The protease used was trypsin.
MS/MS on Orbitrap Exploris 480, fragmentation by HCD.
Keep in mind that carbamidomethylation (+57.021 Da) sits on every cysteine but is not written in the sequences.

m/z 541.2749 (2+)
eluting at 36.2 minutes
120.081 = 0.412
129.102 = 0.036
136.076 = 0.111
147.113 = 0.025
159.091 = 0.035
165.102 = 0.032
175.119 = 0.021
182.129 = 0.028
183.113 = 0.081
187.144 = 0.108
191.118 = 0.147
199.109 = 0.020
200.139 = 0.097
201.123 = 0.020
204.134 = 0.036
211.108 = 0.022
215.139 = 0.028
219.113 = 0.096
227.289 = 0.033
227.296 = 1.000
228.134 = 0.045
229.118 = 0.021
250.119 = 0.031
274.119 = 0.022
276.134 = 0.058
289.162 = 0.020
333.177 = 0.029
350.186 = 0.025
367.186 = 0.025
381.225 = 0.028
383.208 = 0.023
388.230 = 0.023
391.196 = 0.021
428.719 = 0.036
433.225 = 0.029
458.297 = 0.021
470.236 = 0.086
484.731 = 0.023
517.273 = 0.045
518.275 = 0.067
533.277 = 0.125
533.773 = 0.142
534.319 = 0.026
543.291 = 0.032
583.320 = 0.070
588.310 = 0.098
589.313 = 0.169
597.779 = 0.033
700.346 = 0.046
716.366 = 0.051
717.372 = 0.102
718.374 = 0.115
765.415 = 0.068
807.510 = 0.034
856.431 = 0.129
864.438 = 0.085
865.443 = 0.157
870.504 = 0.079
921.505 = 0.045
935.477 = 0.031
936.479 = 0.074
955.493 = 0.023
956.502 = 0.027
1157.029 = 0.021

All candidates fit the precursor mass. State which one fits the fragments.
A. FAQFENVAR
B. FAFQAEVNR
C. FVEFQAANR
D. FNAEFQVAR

Answer B: FAFQAEVNR. Matched ions (b and y): 3 for A, 7 for B, 2 for C and 1 for D.

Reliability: 99%
Fragment assignments:
| m/z | ion |
|---|---|
| 120.081 | immonium F |
| 175.119 | y1+ |
| 191.118 | a2+ |
| 219.113 | b2+ |
| 289.162 | y2+ |
| 388.230 | y3+ |
| 517.273 | y4+ |
| 588.310 | y5+ |
| 716.366 | y6+ |